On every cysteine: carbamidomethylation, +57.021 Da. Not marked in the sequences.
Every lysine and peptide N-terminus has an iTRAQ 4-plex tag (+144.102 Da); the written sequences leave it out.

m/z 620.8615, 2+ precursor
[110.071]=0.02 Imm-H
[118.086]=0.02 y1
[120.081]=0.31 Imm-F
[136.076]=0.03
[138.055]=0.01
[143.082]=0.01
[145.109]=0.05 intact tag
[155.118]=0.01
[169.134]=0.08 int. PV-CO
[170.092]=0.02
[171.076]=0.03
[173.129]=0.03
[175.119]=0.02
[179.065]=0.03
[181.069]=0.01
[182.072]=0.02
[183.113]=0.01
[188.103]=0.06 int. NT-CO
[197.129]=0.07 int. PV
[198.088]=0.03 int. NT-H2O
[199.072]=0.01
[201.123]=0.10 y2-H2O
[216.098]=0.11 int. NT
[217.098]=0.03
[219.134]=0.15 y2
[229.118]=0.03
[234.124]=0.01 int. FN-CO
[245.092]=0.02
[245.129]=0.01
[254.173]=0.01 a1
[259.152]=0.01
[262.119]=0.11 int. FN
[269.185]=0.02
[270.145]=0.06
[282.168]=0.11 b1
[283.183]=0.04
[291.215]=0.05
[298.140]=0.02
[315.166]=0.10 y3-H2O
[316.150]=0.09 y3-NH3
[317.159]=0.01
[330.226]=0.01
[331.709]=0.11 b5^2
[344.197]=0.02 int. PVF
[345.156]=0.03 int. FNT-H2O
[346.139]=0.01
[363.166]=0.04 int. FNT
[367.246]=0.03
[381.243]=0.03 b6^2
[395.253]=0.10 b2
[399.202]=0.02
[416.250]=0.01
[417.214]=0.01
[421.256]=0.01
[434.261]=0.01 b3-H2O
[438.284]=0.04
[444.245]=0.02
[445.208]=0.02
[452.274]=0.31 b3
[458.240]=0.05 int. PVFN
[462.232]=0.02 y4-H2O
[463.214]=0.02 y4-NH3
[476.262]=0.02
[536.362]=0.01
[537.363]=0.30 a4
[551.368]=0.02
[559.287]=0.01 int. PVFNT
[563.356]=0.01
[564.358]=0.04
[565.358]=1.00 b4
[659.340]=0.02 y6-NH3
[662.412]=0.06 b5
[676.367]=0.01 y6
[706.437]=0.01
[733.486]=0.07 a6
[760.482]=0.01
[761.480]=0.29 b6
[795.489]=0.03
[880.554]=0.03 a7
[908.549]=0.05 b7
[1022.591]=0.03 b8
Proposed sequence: HLGLPVFNTV (confidence 0.99)
Mods: only the fixed ones | Formula: C56[13C]3H93N14[15N]O14 | Monoisotopic mass: 1239.7097 Da | Precursor mass error: -1.0 ppm | Bonds covered: 9 of 9 | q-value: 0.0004 | Protein: Succinate--CoA ligase [ADP/GDP-forming] subunit alpha, mitochondrial (Suclg1, Q9WUM5) | Residues: 95-104 | Measured neutral mass: 1239.708 Da | Termini: one end was not made by the enzyme | Residues the ladder does not order: none

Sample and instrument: Biological source: Mus musculus. Experimental condition: material: sperm; itraq mix: Cmtm4 knockout and wild type. Cleavage enzyme: trypsin. The instrument used was Q Exactive.